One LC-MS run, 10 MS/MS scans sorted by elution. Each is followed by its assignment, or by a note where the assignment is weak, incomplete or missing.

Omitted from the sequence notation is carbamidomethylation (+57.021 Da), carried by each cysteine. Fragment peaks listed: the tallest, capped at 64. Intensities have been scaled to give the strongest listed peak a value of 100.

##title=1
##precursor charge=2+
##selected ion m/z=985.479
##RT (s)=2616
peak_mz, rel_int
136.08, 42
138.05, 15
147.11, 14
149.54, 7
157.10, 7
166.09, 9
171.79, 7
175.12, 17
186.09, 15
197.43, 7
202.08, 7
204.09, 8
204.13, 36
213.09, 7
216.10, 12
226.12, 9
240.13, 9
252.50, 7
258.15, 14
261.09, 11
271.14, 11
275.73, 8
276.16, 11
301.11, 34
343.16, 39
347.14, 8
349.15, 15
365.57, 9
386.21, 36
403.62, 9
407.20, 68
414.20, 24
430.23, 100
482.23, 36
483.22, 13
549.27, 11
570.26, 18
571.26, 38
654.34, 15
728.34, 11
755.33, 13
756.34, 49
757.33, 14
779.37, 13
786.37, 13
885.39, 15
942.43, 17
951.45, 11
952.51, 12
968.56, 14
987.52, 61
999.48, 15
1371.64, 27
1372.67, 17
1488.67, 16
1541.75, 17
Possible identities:
1. GVNTGAVGSYIYDKDPEGK (90%)
Mods: none
Intensity explained: 35%
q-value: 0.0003
From protein: Cysteine-rich protein 2 (JEQ12_008119, A0A6P7D333)
Protein positions: 187-205
Observed mass: 1968.943 Da
Annotation: immonium Y (136.08); y1 (147.11); b2 (157.10); y2 (204.13); b3 (271.14); int. YDK (407.20); y4 (430.23); b6-H2O (482.23); b6-NH3 (483.22); y8 (951.45); y12 (1371.64); y14 (1541.75)

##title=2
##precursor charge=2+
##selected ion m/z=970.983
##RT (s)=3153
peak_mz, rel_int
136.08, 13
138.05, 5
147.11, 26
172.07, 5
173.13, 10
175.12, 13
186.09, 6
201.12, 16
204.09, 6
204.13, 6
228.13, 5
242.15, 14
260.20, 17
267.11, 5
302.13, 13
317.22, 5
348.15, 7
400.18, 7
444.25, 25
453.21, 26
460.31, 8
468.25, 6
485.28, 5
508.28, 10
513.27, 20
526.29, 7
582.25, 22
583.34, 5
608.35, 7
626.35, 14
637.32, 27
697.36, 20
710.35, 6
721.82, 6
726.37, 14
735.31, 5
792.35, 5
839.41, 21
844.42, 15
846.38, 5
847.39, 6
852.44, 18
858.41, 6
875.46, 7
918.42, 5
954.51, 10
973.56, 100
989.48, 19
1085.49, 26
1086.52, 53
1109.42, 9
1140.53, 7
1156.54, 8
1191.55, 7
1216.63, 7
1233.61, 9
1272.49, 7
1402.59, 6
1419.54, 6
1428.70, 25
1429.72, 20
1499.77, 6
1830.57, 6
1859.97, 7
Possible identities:
1. VDINAPDAGVHGPDWHLK (90%)
Mods: none
Intensity explained: 14%
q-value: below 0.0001
Observed mass: 1939.951 Da
Annotation: y1 (147.11); y2 (260.20); b5 (513.27); y4 (583.34); y7 (852.44); y11 (1216.63); y13 (1428.70)

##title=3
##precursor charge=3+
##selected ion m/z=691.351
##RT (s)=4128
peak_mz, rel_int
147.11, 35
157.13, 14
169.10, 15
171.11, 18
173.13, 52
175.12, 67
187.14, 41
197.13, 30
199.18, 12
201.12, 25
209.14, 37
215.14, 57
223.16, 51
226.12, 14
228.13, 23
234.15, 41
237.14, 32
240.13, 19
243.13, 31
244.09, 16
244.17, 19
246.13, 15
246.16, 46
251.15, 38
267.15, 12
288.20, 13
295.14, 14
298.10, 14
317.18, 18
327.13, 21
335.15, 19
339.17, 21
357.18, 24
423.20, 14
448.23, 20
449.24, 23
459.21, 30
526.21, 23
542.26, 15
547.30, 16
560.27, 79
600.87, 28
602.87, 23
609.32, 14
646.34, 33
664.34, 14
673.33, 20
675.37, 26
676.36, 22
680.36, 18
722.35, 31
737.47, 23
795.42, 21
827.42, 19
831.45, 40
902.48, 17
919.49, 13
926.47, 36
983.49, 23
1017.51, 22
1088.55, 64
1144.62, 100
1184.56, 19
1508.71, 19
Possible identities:
1. ELVVSNNDIGEAGVQVLCR (90%)
Mods: only the fixed ones
Intensity explained: 20%
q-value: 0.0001
Observed mass: 2071.031 Da
Annotation: y1 (175.12); a2 (215.14); b2 (243.13); y2 (335.15); y3 (448.23); y4 (547.30); y7 (831.45); y8 (902.48); y10 (1088.55); b15-NH3 (1508.71)

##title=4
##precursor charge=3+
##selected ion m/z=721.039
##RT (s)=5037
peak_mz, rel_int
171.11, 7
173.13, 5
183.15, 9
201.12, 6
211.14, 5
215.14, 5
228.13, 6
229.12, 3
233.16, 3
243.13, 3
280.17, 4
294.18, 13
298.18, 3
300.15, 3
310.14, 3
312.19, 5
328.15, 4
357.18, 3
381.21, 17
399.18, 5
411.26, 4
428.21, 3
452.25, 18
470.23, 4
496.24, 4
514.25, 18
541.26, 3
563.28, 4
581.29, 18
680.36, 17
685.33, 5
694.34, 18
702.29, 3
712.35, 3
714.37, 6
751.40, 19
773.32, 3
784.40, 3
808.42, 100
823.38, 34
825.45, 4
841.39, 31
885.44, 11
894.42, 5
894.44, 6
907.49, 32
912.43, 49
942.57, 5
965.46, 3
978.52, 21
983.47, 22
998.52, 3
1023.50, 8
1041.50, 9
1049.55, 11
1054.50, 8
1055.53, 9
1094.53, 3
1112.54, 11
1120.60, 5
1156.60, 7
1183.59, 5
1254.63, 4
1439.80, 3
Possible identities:
1. LSPITSDPTEAAAVGAVEASFK (99%)
Mods: none
Intensity explained: 62%
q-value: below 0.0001
From protein: Pyruvate kinase M1/2 (PKM, A0AC11ATU8)
Protein positions: 401-422
Observed mass: 2160.095 Da
Annotation: a2 (173.13); int. PI-CO (183.15); b2 (201.12); int. PI (211.14); int. IT (215.14); int. AVG (228.13); int. VE (229.12); b3-H2O (280.17); y2 (294.18); b3 (298.18); int. AVE (300.15); int. PTE-H2O (310.14); int. PIT (312.19); int. PTE (328.15); int. GAVE (357.18); y3 (381.21); b4 (411.26); y4 (452.25); int. PTEAA (470.23); int. PITSD (514.25); int. PTEAAA (541.26); y5-H2O (563.28); y5 (581.29); y6 (680.36); b7 (714.37); y7 (751.40); y8 (808.42); y9 (907.49); y10 (978.52); b10-H2O (1023.50); b10 (1041.50); y11 (1049.55); b11-H2O (1094.53); b11 (1112.54); y12 (1120.60); b12 (1183.59); b13 (1254.63)
Apparently also in the isolation window: VALTGLTVAEYFR (2+, m/z 720.40): b2 (171.11); y5 (685.33); y6 (784.40); y7 (885.44); y10 (1156.60)

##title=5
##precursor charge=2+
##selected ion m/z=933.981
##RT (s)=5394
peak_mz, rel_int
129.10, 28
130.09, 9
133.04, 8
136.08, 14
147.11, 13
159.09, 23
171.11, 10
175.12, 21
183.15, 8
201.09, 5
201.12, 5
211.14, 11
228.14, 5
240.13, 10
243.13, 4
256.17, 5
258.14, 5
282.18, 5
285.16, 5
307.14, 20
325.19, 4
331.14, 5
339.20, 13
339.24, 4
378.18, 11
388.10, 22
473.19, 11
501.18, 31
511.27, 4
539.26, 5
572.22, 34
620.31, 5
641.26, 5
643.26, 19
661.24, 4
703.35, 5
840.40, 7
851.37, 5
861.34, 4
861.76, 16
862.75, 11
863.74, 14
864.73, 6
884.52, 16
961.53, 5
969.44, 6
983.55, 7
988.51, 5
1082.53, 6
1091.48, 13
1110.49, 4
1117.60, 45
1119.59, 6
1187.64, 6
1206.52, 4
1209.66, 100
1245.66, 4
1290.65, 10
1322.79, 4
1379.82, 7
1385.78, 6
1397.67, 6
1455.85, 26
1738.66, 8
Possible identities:
1. LGLSVSEVIEGYEIACK (90%)
Mods: only the fixed ones
Intensity explained: 19%
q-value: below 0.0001
Observed mass: 1865.947 Da
Annotation: y1-H2O (129.10); y1-NH3 (130.09); immonium C(cam) (133.04); immonium Y (136.08); y1 (147.11); b2 (171.11); y2 (307.14); y3 (378.18); y5 (620.31); y7 (840.40); y8 (969.44); y9 (1082.53); y12 (1397.67)

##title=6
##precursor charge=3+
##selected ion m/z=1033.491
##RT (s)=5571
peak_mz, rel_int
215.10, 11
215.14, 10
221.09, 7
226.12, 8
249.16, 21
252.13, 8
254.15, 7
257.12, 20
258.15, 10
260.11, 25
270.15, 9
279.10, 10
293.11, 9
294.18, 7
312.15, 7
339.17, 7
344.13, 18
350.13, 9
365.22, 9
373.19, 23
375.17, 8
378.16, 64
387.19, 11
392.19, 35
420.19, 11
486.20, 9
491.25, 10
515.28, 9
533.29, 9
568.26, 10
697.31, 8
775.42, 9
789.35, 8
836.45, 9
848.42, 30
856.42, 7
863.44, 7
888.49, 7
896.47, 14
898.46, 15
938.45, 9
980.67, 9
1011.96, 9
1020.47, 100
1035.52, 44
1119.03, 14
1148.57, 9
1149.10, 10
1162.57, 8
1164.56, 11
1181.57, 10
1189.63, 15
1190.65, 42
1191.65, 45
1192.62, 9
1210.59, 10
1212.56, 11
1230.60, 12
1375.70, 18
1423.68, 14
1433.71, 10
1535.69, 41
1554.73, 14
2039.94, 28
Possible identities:
1. VDYIMQLPVPMDAAMNKEELLEYEEK (90%)
Mods: none
Intensity explained: 37%
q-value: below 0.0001
Observed mass: 3097.451 Da
Annotation: b2 (215.10); y2-H2O (258.15); int. PVP (294.18); int. PMD (344.13); int. IMQ (373.19); b3 (378.16); y3-H2O (387.19); int. PMDAA (486.20); b4 (491.25); y4 (568.26); y5 (697.31); b7 (863.44); y17-NH3++ (1011.96); y17++ (1020.47); y9 (1181.57); y21-NH3++ (1230.60); y11 (1423.68); y24-H2O++ (1433.71); y12 (1554.73); y17 (2039.94)

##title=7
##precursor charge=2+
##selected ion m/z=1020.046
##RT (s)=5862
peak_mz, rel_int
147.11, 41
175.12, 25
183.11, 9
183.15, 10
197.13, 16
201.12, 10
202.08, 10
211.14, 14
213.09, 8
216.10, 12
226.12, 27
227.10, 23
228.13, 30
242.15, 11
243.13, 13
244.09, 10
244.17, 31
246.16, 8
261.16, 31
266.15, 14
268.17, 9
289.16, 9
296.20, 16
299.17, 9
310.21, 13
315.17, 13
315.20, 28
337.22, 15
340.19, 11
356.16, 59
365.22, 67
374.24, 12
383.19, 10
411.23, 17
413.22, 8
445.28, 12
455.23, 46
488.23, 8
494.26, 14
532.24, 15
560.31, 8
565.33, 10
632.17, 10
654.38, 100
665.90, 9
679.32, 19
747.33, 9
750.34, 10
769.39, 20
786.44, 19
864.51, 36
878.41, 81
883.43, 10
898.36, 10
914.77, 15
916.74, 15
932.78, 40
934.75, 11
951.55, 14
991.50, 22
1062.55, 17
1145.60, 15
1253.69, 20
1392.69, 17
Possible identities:
1. CVLVSNLNSTSPIPEIAPK (90%)
Mods: only the fixed ones
Intensity explained: 27%
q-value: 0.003
Observed mass: 2038.077 Da
Annotation: y1 (147.11); y2 (244.17); int. SNL (315.17); y3 (315.20); int. IPE (340.19); int. PEIA (411.23); y6 (654.38); b7-NH3 (769.39); y8 (864.51); b8-NH3 (883.43); y9 (951.55); y12 (1253.69)

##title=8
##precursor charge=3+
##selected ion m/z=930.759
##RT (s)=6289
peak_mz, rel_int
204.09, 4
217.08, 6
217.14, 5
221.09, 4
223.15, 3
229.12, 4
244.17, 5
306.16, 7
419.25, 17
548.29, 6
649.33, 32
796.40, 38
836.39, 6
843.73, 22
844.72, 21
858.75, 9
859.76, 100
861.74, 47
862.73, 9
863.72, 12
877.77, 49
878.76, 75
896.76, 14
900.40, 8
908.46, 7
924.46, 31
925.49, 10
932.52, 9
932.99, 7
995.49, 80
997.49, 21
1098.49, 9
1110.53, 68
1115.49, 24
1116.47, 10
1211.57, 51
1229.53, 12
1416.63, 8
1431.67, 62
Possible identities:
1. LDWSHNFTNMLGYTDAQFTELMR (99%)
Mods: none
Intensity explained: 50%
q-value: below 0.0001
From protein: Citrate synthase (CS, A0AC11AV61)
Protein positions: 234-256
Observed mass: 2789.255 Da
Annotation: int. TD (217.08); int. GY (221.09); b2 (229.12); y2 (306.16); y3 (419.25); y4 (548.29); y5 (649.33); y6 (796.40); b7 (900.40); y7 (924.46); y8 (995.49); y9 (1110.53); b9 (1115.49); y10 (1211.57); b10-NH3 (1229.53); b12 (1416.63); y12 (1431.67)

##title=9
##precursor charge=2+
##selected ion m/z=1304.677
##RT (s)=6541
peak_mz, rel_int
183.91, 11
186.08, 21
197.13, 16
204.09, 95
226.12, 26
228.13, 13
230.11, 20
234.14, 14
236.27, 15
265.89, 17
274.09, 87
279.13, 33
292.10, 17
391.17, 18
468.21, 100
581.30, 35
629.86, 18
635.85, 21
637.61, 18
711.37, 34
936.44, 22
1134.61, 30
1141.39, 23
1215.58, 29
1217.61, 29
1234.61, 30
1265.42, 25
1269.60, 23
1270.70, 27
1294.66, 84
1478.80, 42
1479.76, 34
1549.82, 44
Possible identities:
1. FGEGLLEAELAALCPAALAPYYLR (90%)
Mods: only the fixed ones
Intensity explained: 24%
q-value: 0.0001
Observed mass: 2607.339 Da
Annotation: b4 (391.17); y5 (711.37); y10 (1134.61); y11 (1294.66); y13 (1478.80); y14 (1549.82)

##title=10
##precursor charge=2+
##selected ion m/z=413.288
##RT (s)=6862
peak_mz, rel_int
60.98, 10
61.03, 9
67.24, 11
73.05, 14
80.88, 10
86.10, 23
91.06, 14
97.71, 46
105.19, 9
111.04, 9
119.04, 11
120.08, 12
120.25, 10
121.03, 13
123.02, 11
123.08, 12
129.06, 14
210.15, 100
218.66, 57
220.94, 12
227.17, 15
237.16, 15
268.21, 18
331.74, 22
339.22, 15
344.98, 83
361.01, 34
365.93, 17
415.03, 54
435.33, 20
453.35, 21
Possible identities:
1. LLPRKAK (60%)
Observed mass: 824.561 Da
Annotation: immonium L/I (86.10); b2 (227.17)

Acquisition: The sample originates from Ovis aries. Primary lymphatic muscle cells (passages 5-7) lysed in 8 M urea/2% SDS/ammonium bicarbonate, sonicated, reduced, alkylated, trypsin digested; label-free LC-MS/MS on Q Exactive Plus (spectral counting and MS1 area). Sample details: material: primary lymphatic muscle cells (cultured); medium: DMEM high glucose with 10% fetal bovine serum; pooling: cells pooled from three sheep by leg of origin. Proteolytic enzyme: trypsin.